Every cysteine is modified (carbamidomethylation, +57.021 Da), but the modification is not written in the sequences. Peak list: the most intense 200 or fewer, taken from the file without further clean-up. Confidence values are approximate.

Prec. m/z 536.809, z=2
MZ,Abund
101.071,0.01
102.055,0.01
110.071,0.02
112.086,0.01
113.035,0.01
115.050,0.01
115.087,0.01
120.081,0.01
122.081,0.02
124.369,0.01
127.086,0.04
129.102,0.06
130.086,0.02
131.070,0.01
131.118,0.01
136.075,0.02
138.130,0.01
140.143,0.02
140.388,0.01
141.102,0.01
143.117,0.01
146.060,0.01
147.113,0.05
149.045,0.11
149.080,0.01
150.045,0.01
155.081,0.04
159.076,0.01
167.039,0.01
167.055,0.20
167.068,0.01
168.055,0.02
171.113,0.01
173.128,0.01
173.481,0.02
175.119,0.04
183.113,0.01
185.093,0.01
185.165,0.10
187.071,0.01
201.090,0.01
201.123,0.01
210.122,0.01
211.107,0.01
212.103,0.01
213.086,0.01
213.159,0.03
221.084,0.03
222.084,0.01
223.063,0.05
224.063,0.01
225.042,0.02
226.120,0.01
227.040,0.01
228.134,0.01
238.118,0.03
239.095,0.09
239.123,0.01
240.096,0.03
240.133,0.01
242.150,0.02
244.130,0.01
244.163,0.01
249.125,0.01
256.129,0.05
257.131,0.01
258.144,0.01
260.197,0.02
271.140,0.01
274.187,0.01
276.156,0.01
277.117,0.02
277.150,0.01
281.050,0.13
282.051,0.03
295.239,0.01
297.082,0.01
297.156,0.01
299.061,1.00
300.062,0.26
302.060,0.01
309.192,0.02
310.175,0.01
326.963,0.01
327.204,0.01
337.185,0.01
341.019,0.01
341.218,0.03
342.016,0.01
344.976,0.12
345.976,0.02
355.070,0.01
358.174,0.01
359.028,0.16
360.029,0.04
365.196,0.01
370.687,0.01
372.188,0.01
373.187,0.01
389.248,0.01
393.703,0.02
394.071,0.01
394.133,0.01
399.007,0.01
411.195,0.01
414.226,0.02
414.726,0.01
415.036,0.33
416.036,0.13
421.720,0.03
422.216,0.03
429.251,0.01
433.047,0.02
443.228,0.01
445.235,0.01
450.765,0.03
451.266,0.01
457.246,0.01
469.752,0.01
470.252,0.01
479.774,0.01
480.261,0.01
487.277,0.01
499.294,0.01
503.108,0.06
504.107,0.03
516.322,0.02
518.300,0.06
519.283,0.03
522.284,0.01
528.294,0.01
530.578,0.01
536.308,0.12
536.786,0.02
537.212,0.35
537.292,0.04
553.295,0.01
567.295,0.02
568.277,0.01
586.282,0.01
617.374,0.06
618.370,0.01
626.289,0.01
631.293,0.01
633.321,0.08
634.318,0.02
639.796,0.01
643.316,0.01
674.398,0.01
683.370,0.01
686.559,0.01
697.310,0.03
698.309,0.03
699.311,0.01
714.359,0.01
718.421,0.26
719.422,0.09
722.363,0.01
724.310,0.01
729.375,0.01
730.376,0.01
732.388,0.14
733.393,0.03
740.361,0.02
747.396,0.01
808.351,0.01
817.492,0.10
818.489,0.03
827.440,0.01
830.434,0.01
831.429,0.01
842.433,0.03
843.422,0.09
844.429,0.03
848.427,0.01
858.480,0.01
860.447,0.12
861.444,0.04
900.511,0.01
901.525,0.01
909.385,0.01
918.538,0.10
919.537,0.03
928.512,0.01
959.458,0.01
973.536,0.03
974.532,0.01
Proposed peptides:
1. GPTVTTK[+114.0429]VR - firm
Elemental formula: C45H81N15O15 | Theoretical neutral mass: 1071.6037 Da | Share of listed intensity explained: 15% | Backbone bonds with an ion: 7 of 8 | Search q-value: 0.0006 | Source protein: Probable phospholipid-transporting ATPase IIA (Atp9a, O70228)
Fragment annotation:
175.119: y1
274.187: y2
516.322: y3
617.374: y4
309.192: y4++
718.421: y5
817.492: y6
918.538: y7
155.081: b2
256.129: b3
499.294: y3-NH3
450.765: y7-H2O++
238.118: b3-H2O
337.185: b4-H2O
127.086: a2
228.134: a3
528.294: precursor-NH3++
112.086: imm R-NH3
239.123: b3-H2O isotope
257.131: b3 isotope
451.266: y7-H2O++ isotope
719.422: y5 isotope
818.489: y6 isotope
919.537: y7 isotope

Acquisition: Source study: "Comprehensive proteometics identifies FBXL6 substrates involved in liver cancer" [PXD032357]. Sampled organism(s): Mus musculus. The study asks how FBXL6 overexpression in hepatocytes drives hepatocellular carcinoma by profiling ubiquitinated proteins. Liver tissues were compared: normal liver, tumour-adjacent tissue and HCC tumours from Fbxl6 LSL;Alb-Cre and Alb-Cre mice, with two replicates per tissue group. The sample: material: liver tissue; health: hepatocellular carcinoma. Protein digestion was performed with trypsin. Spectra were acquired by HCD fragmentation; the instrument was Orbitrap Fusion.